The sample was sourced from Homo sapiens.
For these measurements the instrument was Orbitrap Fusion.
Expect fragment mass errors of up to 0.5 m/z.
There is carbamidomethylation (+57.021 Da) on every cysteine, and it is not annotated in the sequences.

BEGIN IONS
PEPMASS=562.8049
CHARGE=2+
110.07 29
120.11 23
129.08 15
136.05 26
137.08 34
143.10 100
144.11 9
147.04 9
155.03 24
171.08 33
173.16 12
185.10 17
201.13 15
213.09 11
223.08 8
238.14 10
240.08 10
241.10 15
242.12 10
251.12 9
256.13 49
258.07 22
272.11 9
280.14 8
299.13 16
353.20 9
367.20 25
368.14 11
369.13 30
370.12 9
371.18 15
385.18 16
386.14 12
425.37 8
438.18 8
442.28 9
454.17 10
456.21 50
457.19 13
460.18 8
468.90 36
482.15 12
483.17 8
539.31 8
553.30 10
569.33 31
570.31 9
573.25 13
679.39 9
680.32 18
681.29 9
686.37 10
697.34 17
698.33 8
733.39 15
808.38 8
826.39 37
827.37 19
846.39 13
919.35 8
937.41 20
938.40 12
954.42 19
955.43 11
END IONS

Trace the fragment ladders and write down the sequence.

The precursor appears at m/z 562.8049 with charge 2+; its neutral mass is 1123.595 Da.

y series (read from the C-terminus; start 19.018, water plus a proton):
y 155.03: +136.01 = a gap, left open
y 256.13: +101.10 = T
y 385.18: +129.05 = E
y 456.21: +71.03 = A
y 569.33: +113.12 = L/I
y 697.34: +128.01 = K/Q
y 826.39: +129.05 = E
y 954.42: +128.03 = K/Q
Intact peptide (MH+) less the final y ion: 170.18 = a gap that could be A + V, or G + L/I

From the N-terminus, the b series, with one proton (1.007) as its origin:
b2 171.08: +170.07 = a gap that could be A + V, or G + L/I
b3 299.13: +128.05 = K/Q

That gives <170.07>(K/Q)E(K/Q)LAET<136.01>; these steps do not settle the rest. L stands for leucine or isoleucine, which have the same mass.

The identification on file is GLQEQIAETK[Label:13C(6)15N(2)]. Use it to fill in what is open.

- GL: calculated 170.106, observed 170.07
- K[Label:13C(6)15N(2)]: calculated 136.109, observed 136.01
Its calculated mass is 1123.596 Da, and the precursor gives 1123.595.

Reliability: confident, 99%
Fragment ions:
- 155.03: y1
- 256.13: y2
- 385.18: y3
- 456.21: y4
- 569.33: y5
- 697.34: y6
- 826.39: y7
- 954.42: y8
- 171.08: b2
- 299.13: b3
- 137.08: y1-H2O
- 238.14: y2-H2O
- 367.20: y3-H2O
- 438.18: y4-H2O
- 679.39: y6-H2O
- 680.32: y6-NH3
- 808.38: y7-H2O
- 937.41: y8-NH3
- 468.90: y8-H2O²⁺
- 539.31: b5-NH3
- 143.10: a2
- 457.19: y4 13C
- 570.31: y5 13C
- 681.29: y6-NH3 13C
- 698.33: y6 13C
- 827.37: y7 13C
- 938.40: y8-NH3 13C
- 955.43: y8 13C